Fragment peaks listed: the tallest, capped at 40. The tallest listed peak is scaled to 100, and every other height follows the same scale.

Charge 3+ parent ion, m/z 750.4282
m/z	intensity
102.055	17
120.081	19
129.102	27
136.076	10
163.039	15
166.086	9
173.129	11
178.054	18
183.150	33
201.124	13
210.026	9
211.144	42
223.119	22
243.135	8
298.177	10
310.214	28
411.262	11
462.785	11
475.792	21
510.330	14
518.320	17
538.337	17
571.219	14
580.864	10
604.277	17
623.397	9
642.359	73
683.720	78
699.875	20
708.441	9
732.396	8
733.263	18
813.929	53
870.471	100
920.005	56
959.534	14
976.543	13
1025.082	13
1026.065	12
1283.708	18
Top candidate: LSPLVLEVDPNIQAVRTQEK (fairly high)
Modified residues: none
Calculated mass: 2248.2427 Da
Intensity explained: 71%
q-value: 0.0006
Protein match: Keratin, type II cytoskeletal 8 (KRT8, P05787)
Position in protein: 73-92
Ions assigned:
  870.471 y15^2
  683.720 y18^3
  642.359 y11^2
  920.005 y16^2
  813.929 y14^2
  211.144 int PL
  183.150 int PL-CO
  310.214 int PLV
  129.102 y1-H2O
  699.875 y12^2
  1283.708 y11
  102.055 imm E
  959.534 y8
  510.330 b5
  1025.082 y18^2
  201.124 b2
  976.543 y17^2
  411.262 b4
  173.129 a2
  298.177 b3
  243.135 int LE

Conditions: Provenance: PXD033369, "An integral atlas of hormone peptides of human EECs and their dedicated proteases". The sample was taken from Homo sapiens. Lysates: urea lysis, methanol/chloroform peptide extraction; supernatants acidified. Reduction/alkylation, Oasis HLB SPE. Nano-LC C18 (Poroshell 50 cm), 95 min gradient, Orbitrap Exploris 480 DDA, stepped HCD. Experimental condition: genotype: CPE knockout. The samples were not digested with a protease. The peptides were measured on Orbitrap Exploris 480.